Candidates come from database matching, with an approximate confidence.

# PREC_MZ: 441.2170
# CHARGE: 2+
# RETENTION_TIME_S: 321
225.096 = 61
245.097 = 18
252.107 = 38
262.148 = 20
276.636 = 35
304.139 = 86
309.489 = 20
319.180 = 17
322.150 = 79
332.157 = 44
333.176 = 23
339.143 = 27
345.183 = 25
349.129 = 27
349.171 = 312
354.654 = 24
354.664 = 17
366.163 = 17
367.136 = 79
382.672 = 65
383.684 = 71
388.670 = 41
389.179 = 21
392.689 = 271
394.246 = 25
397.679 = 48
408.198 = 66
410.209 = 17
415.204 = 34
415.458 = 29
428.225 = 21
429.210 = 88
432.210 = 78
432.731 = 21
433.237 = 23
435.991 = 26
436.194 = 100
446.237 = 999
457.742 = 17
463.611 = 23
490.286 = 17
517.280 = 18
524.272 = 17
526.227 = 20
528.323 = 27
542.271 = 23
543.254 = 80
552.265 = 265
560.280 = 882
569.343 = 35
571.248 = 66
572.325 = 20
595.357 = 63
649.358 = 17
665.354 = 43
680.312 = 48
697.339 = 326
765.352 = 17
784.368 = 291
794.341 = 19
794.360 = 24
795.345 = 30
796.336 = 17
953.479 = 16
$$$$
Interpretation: PSHNPSSR
P(correct): 99%
Mods: none | Molecular formula: C35H56N14O13 | Calculated mass: 880.4151 Da | Explained intensity: 73% | Backbone bonds with an ion: 5 of 7 | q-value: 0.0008 | Neutral mass: 880.419 Da | Order not fixed by the main ion series: P5-S6, S7-R8
Peak labels: 225.096 [int(SH)], 262.148 [y2], 304.139 [b3-H2O], 322.150 [b3], 332.157 [y3-NH3], 339.143 [int(SHN)], 349.171 [y6^2], 383.684 [y7-H2O^2], 392.689 [y7^2], 408.198 [a4], 428.225 [y4-H2O], 429.210 [y4-NH3], 432.210 [parent-H2O^2], 436.194 [b4], 446.237 [y4], 542.271 [y5-H2O], 543.254 [y5-NH3], 560.280 [y5], 680.312 [y6-NH3], 697.339 [y6], 784.368 [y7]

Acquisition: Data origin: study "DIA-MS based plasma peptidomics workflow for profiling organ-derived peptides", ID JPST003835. The sample was taken from Mus musculus. Sample conditions: material: pancreas; extract: endogenous peptide extract. These peptides were analyzed without prior protease digestion. Note that the instrument was timsTOF HT.